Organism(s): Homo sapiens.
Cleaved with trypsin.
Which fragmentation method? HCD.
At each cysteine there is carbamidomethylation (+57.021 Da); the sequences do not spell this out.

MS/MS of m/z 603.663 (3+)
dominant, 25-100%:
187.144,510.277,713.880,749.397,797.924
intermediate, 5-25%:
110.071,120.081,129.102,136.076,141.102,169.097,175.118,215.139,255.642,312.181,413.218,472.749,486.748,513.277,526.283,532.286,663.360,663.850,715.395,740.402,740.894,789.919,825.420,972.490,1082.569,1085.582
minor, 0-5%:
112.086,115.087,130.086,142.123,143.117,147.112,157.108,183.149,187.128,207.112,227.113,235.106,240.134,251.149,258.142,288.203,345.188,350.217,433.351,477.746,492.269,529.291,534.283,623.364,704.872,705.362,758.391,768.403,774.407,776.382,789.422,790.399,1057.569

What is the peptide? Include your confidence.
1) TLPATSRPSAGFLPTHR 0.99

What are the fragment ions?
y1 at 175.12 | y4 at 510.28 | y4++ at 255.64 | y5 at 623.36 | y10 at 1082.57 | y12++ at 663.36 | y13++ at 713.88 | y15++ at 797.92 | y15+++ at 532.29 | b2 at 215.14 | b15++ at 749.40 | y1-H2O at 157.11 | y4-H2O at 492.27 | y13-H2O++ at 704.87 | y13-NH3++ at 705.36 | b15-H2O++ at 740.40 | b15-NH3++ at 740.89 | a2 at 187.14 | int PA-CO at 141.10 | int PA at 169.10 | int TSR at 345.19 | int PATSR at 513.28 | H immonium at 110.07 | R-NH3 immonium at 112.09 | F immonium at 120.08